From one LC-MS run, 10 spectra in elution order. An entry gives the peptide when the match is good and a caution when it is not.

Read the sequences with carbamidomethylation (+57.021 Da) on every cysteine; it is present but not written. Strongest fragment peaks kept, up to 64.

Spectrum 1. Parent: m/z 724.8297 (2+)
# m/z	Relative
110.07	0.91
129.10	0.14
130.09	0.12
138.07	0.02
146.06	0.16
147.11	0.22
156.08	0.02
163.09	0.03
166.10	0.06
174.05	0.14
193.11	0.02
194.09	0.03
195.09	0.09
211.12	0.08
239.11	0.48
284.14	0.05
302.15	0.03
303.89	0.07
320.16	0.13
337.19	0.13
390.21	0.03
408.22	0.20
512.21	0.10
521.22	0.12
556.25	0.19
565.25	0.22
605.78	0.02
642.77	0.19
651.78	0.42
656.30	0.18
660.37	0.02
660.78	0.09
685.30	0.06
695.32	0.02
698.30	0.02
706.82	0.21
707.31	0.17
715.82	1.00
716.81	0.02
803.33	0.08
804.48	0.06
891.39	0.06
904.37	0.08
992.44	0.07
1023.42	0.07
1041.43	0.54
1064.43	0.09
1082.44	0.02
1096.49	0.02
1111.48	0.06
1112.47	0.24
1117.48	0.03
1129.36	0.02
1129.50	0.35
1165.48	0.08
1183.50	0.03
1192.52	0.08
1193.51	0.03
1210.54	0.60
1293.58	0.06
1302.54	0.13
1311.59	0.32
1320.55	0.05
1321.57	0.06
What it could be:
1. HTGGGRESGSDAW[+3.9949]K	fairly high, 90%
What each peak is: 147.11 y(1); 337.19 y(2); 408.22 y(3); 1210.54 y(12); 605.78 y(12)++; 1311.59 y(13); 656.30 y(13)++; 239.11 b(2); 695.32 b(7); 1041.43 b(11); 521.22 b(11)++; 1112.47 b(12); 1302.54 b(13); 651.78 b(13)++; 129.10 y(1)-H2O; 130.09 y(1)-NH3; 320.16 y(2)-NH3; 390.21 y(3)-H2O; 1192.52 y(12)-H2O; 1193.51 y(12)-NH3; 1293.58 y(13)-H2O; 1023.42 b(11)-H2O; 512.21 b(11)-H2O++; 642.77 b(13)-H2O++; 211.12 a(2); 715.82 precursor-H2O++; 110.07 immonium H

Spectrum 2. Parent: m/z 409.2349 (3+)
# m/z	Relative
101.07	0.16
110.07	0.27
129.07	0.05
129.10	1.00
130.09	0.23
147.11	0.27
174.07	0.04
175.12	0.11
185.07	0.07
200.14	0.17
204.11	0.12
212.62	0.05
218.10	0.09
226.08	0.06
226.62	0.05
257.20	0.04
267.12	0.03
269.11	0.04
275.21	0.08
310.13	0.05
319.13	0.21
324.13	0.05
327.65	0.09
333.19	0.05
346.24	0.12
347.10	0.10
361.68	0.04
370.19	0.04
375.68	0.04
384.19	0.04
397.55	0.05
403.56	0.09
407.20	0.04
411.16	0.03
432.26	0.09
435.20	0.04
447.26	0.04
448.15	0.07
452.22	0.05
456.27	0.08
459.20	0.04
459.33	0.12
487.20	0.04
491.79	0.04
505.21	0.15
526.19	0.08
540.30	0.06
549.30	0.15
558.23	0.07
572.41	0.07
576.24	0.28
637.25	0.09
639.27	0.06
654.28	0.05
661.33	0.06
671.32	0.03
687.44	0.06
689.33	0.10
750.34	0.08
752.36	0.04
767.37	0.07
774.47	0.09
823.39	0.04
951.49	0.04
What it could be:
1. KDAHSN[+0.9840]LLAKK	high, 99%
What each peak is: 147.11 y(1); 275.21 y(2); 346.24 y(3); 459.33 y(4); 572.41 y(5); 687.44 y(6); 774.47 y(7); 456.27 y(8)++; 491.79 y(9)++; 549.30 y(10)++; 452.22 b(4); 226.62 b(4)++; 654.28 b(6); 327.65 b(6)++; 767.37 b(7); 384.19 b(7)++; 951.49 b(9); 540.30 b(10)++; 129.10 y(1)-H2O; 130.09 y(1)-NH3; 257.20 y(2)-H2O; 447.26 y(8)-H2O++; 435.20 b(4)-NH3; 218.10 b(4)-NH3++; 637.25 b(6)-NH3; 319.13 b(6)-NH3++; 750.34 b(7)-NH3; 375.68 b(7)-NH3++; 403.56 precursor-NH3+++; 200.14 int(AK); 324.13 int(DAH); 411.16 int(DAHS); 110.07 immonium H

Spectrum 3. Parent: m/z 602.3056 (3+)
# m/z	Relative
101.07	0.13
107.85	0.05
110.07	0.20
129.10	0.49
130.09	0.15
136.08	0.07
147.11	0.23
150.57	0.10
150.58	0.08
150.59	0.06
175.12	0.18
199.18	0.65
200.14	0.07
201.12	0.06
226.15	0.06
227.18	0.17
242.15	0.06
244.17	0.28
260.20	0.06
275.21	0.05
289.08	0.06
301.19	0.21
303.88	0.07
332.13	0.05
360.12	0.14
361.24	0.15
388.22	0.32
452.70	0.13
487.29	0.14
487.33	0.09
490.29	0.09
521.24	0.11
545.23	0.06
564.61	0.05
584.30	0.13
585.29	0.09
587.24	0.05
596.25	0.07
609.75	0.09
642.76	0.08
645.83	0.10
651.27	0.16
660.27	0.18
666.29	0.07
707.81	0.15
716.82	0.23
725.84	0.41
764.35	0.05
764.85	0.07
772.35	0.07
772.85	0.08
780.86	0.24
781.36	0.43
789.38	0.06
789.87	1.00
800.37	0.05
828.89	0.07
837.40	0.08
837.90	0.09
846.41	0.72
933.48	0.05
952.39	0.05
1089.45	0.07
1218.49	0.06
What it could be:
1. ILQCYRENTHQ[+0.9840]TLK	fairly high, 90%
2. ILQCYREN[+0.9840]THQTLK	very low, 5%
What each peak is (top candidate): 147.11 y(1); 260.20 y(2); 361.24 y(3); 490.29 y(4); 645.83 y(10)++; 725.84 y(11)++; 789.87 y(12)++; 846.41 y(13)++; 564.61 y(13)+++; 227.18 b(2); 129.10 y(1)-H2O; 130.09 y(1)-NH3; 780.86 y(12)-H2O++; 781.36 y(12)-NH3++; 837.40 y(13)-H2O++; 837.90 y(13)-NH3++; 764.35 b(12)-H2O++; 199.18 a(2); 242.15 int(LQ); 101.07 immonium Q; 110.07 immonium H; 136.08 immonium Y; 764.85 b(12)-H2O++ isotope

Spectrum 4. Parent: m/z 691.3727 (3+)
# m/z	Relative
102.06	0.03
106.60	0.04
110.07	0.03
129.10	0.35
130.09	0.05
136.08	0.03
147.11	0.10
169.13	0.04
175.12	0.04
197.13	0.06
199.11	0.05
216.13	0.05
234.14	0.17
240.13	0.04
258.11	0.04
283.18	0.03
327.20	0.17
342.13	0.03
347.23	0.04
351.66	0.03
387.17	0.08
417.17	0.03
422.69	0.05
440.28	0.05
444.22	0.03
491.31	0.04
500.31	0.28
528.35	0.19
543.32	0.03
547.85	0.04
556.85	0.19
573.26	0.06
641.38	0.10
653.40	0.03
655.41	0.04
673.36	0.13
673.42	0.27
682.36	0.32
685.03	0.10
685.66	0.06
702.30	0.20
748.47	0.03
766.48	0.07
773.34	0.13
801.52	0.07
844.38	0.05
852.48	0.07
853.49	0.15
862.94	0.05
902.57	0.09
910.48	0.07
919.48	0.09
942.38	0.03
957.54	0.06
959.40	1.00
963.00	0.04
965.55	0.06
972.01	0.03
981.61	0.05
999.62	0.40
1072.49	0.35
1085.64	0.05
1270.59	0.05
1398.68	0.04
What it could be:
1. RSAEEEAADLPTKPTKISK via the M+1 peak	high, 99%
What each peak is: 147.11 y(1); 234.14 y(2); 347.23 y(3); 673.42 y(6); 801.52 y(7); 902.57 y(8); 999.62 y(9); 500.31 y(9)++; 556.85 y(10)++; 444.22 b(4); 573.26 b(5); 702.30 b(6); 351.66 b(6)++; 773.34 b(7); 387.17 b(7)++; 844.38 b(8); 422.69 b(8)++; 959.40 b(9); 1072.49 b(10); 1270.59 b(12); 1398.68 b(13); 862.94 b(16)++; 919.48 b(17)++; 963.00 b(18)++; 129.10 y(1)-H2O; 130.09 y(1)-NH3; 216.13 y(2)-H2O; 655.41 y(6)-H2O; 981.61 y(9)-H2O; 491.31 y(9)-H2O++; 547.85 y(10)-H2O++; 942.38 b(9)-NH3; 910.48 b(17)-H2O++; 685.03 precursor-H2O+++; 199.11 int(PT); 258.11 int(AAD); 327.20 int(PTK); 440.28 int(LPTK); 653.40 int(PTKPTK); 102.06 immonium E

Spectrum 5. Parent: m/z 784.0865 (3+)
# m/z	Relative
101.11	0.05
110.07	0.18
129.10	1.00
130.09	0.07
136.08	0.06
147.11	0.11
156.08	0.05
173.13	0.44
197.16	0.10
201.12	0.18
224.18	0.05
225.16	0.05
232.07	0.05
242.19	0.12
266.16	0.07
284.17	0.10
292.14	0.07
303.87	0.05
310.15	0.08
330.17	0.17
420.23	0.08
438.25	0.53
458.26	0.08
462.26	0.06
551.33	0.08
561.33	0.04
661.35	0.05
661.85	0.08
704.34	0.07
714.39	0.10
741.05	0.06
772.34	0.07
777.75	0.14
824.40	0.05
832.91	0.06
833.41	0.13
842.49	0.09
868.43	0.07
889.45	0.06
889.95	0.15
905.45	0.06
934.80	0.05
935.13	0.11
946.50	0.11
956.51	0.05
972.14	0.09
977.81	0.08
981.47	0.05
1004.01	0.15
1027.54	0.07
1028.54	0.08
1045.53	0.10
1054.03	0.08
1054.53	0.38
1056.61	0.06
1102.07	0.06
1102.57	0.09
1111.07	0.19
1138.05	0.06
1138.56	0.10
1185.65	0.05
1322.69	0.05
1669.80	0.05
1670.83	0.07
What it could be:
1. KLTDIINNDHENVKYLPGHK via the M+2 peak	high, 98%
What each peak is: 147.11 y(1); 284.17 y(2); 438.25 y(4); 551.33 y(5); 714.39 y(6); 842.49 y(7); 661.35 y(11)++; 832.91 y(14)++; 889.45 y(15)++; 1054.03 y(18)++; 242.19 b(2); 458.26 b(4); 1027.54 b(9); 704.34 b(12)++; 129.10 y(1)-H2O; 130.09 y(1)-NH3; 266.16 y(2)-H2O; 420.23 y(4)-H2O; 1045.53 y(18)-NH3++; 1102.07 y(19)-NH3++; 224.18 b(2)-H2O; 225.16 b(2)-NH3; 101.11 a(1); 777.75 precursor-NH3+++; 292.14 int(PGH); 330.17 int(LTD); 110.07 immonium H; 136.08 immonium Y; 661.85 y(11)++ isotope; 833.41 y(14)++ isotope; 889.95 y(15)++ isotope; 1028.54 b(9) isotope; 1054.53 y(18)++ isotope; 1102.57 y(19)-NH3++ isotope

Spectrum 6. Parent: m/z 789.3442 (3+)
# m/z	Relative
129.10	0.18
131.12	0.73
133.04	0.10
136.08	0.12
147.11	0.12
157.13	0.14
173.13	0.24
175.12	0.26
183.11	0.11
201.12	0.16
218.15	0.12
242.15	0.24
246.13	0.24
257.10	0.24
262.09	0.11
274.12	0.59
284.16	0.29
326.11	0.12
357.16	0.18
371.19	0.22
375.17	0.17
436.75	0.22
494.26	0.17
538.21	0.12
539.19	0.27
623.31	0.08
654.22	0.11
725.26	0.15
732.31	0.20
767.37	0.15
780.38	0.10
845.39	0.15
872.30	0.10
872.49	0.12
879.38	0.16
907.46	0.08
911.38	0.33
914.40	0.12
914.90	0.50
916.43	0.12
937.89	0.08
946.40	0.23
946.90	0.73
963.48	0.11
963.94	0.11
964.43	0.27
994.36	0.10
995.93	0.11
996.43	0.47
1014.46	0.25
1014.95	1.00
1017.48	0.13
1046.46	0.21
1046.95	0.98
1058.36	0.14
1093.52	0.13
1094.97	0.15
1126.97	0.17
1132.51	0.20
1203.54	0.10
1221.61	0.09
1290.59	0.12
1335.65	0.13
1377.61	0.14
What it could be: unidentified

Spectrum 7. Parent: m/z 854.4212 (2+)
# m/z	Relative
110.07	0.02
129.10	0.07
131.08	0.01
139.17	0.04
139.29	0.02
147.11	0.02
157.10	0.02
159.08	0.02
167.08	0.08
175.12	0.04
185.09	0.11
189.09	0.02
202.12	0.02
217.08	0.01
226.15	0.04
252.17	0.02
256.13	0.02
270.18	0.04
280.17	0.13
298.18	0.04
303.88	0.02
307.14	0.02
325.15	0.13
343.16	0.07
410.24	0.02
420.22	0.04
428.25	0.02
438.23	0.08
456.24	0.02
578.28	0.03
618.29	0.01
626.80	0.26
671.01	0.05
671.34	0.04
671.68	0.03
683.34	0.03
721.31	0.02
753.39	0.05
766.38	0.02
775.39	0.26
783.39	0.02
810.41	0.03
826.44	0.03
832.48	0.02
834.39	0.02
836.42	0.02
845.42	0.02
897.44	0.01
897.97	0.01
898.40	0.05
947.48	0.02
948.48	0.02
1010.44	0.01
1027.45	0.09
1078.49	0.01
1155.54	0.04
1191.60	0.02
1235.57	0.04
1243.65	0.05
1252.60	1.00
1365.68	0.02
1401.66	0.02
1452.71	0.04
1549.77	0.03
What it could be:
1. SAPSIPKEN[+0.9840]FSCLTR	fairly high, 95%
What each peak is: 175.12 y(1); 898.40 y(7); 1027.45 y(8); 1155.54 y(9); 578.28 y(9)++; 1252.60 y(10); 626.80 y(10)++; 1365.68 y(11); 683.34 y(11)++; 1452.71 y(12); 1549.77 y(13); 775.39 y(13)++; 159.08 b(2); 256.13 b(3); 343.16 b(4); 456.24 b(5); 1235.57 y(10)-NH3; 618.29 y(10)-NH3++; 766.38 y(13)-H2O++; 325.15 b(4)-H2O; 438.23 b(5)-H2O; 131.08 a(2); 428.25 a(5); 845.42 precursor-H2O++; 157.10 int(PS-CO); 167.08 int(PS-H2O); 185.09 int(PS); 226.15 int(PK); 280.17 int(PSI-H2O); 298.18 int(PSI)

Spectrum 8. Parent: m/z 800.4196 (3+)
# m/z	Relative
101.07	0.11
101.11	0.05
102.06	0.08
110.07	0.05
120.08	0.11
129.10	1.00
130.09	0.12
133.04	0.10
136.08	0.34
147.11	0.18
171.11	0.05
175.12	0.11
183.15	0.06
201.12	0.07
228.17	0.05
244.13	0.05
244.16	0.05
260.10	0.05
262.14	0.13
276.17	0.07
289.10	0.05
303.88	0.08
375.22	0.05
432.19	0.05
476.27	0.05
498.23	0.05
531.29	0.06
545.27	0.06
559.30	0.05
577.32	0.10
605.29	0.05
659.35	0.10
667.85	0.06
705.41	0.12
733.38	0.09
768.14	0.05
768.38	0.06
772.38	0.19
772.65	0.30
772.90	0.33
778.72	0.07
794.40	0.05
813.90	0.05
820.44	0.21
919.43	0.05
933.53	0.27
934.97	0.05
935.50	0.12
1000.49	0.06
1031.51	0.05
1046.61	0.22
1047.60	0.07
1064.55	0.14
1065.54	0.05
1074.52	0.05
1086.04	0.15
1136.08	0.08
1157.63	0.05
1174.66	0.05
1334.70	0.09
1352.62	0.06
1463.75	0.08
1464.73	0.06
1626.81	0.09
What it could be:
1. KVTAMQLYECQLIDKTTLDK via the M+1 peak	high, 99%
What each peak is: 147.11 y(1); 262.14 y(2); 375.22 y(3); 476.27 y(4); 577.32 y(5); 705.41 y(6); 820.44 y(7); 933.53 y(8); 1046.61 y(9); 1174.66 y(10); 1334.70 y(11); 667.85 y(11)++; 1463.75 y(12); 1626.81 y(13); 813.90 y(13)++; 1086.04 y(18)++; 228.17 b(2); 531.29 b(5); 659.35 b(6); 935.50 b(8); 1064.55 b(9); 1352.62 b(11); 129.10 y(1)-H2O; 130.09 y(1)-NH3; 244.13 y(2)-H2O; 559.30 y(5)-H2O; 1157.63 y(10)-NH3; 101.11 a(1); 794.40 precursor-NH3+++; 201.12 int(VT); 260.10 int(MQ); 289.10 int(CQ); 432.19 int(TAMQ); 101.07 immonium Q; 102.06 immonium E; 133.04 immonium C(cam); 136.08 immonium Y

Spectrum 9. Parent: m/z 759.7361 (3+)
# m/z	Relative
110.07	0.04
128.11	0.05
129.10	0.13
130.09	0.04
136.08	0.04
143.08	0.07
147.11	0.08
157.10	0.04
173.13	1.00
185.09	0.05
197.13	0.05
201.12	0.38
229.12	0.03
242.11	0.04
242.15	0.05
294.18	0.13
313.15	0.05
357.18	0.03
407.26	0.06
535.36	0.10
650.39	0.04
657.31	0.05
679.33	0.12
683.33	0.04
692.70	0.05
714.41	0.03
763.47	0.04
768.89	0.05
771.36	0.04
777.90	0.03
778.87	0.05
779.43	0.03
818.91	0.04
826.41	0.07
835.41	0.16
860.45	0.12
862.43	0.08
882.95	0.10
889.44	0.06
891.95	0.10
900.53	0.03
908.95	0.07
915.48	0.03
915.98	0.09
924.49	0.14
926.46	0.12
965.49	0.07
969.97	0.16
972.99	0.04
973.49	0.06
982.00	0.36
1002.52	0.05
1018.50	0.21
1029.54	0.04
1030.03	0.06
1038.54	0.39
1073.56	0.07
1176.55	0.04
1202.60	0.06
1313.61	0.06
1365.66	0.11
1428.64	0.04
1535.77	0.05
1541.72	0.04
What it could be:
1. SIIDQYELREEHLDKIFK via the M+1 peak	high, 99%
What each peak is: 147.11 y(1); 294.18 y(2); 407.26 y(3); 535.36 y(4); 650.39 y(5); 763.47 y(6); 900.53 y(7); 860.45 y(13)++; 924.49 y(14)++; 982.00 y(15)++; 1038.54 y(16)++; 692.70 y(16)+++; 201.12 b(2); 129.10 y(1)-H2O; 130.09 y(1)-NH3; 915.48 y(14)-H2O++; 915.98 y(14)-NH3++; 972.99 y(15)-H2O++; 973.49 y(15)-NH3++; 1029.54 y(16)-H2O++; 1030.03 y(16)-NH3++; 926.46 b(15)-H2O++; 173.13 a(2); 229.12 int(ID); 357.18 int(IDQ); 110.07 immonium H; 136.08 immonium Y

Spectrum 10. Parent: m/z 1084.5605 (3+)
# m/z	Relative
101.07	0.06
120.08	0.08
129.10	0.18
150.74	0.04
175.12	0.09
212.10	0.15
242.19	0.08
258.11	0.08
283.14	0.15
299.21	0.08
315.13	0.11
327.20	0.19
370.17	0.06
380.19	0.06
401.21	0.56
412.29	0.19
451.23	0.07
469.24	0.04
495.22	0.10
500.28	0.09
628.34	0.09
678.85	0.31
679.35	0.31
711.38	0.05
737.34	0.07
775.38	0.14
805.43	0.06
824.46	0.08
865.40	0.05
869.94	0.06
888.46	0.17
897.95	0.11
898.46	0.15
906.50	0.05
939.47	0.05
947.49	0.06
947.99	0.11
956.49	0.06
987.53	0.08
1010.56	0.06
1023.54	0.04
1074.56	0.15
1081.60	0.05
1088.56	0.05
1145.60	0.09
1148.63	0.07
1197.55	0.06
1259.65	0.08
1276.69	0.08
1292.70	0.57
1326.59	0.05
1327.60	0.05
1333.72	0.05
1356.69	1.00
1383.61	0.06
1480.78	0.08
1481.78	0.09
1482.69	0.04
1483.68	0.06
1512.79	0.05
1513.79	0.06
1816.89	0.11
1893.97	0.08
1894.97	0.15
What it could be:
1. LKVAPPNADLEQGFQEGVPNASVIM[+15.9949]QVPER via the M+2 peak	high, 99%
What each peak is: 175.12 y(1); 401.21 y(3); 500.28 y(4); 628.34 y(5); 775.38 y(6); 888.46 y(7); 987.53 y(8); 1074.56 y(9); 1145.60 y(10); 1356.69 y(12); 678.85 y(12)++; 1512.79 y(14); 242.19 b(2); 412.29 b(4); 906.50 b(9); 1148.63 b(11); 1276.69 b(12); 1333.72 b(13); 1480.78 b(14); 897.95 b(17)++; 1893.97 b(18); 947.49 b(18)++; 1088.56 b(21)++; 711.38 y(6)-CH4SO; 824.46 y(7)-CH4SO; 1010.56 y(9)-CH4SO; 1081.60 y(10)-CH4SO; 1292.70 y(12)-CH4SO; 212.10 int(PN); 258.11 int(EQ); 283.14 int(PNA); 299.21 int(KVA); 315.13 int(EQG); 370.17 int(PNAS); 380.19 int(APPN); 469.24 int(PNASV); 495.22 int(PPNAD); 101.07 immonium Q; 120.08 immonium F; 679.35 y(12)++ isotope; 898.46 b(17)++ isotope; 947.99 b(18)++ isotope; 1481.78 b(14) isotope; 1513.79 y(14) isotope; 1894.97 b(18) isotope

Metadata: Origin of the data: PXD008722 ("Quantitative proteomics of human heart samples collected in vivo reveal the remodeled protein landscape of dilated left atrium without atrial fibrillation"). Sample from Homo sapiens. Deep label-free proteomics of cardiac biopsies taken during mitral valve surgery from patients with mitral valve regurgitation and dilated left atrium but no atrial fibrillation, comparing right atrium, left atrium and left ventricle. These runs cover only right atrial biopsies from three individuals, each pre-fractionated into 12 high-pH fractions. The protease used was trypsin. MS/MS on Q Exactive, fragmentation by HCD.